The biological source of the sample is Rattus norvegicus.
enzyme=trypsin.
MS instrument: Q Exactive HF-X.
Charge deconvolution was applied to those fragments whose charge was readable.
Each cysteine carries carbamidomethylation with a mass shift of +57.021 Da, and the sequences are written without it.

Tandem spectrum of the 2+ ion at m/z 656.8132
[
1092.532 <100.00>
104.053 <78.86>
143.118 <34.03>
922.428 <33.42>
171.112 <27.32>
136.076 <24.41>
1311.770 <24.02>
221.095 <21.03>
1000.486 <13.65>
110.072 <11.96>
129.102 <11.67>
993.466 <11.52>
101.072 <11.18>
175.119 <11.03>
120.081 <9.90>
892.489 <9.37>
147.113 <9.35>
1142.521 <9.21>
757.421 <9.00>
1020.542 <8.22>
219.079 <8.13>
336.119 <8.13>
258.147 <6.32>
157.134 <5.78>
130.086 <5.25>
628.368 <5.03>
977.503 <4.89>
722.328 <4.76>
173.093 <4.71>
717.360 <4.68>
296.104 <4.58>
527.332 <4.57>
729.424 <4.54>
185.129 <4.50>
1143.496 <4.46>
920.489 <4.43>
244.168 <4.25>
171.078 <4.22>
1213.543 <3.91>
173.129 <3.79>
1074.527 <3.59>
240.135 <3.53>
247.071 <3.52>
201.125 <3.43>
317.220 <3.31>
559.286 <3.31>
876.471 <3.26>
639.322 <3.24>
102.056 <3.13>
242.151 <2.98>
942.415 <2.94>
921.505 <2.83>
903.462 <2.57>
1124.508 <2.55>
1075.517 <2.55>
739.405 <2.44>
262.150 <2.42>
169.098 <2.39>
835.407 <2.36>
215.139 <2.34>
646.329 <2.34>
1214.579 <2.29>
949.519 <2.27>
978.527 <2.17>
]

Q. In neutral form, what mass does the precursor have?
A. The neutral mass is 1311.612 Da, from (m/z − 1.00728) × 2.

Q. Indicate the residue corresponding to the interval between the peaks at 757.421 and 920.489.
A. The two peaks differ by 163.068; this matches tyrosine (Y), residue mass 163.063.

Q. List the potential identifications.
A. VASLRETYGDMA 0.99

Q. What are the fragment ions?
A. b10 1092.532 | Imm-M 104.053 | a2 143.118 | b2 171.112 | Imm-Y 136.076 | y2 221.095 | a8 892.489 | y10 1142.521 | b7 757.421 | y3 336.119 | b3 258.147 | b9 977.503 | b5 527.332 | a7 729.424 | b8 920.489 | y11 1213.543 | internal-SL-28 173.129 | b10-18 1074.527 | b3-18 240.135 | internal-SL 201.125 | Imm-E 102.056 | y8 942.415 | b8-17 903.462 | y10-18 1124.508 | b10-17 1075.517 | b7-18 739.405

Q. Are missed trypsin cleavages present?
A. Cleavage was missed after R5, for a total of 1.

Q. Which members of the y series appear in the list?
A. y2, y3, y8, y10 and y11.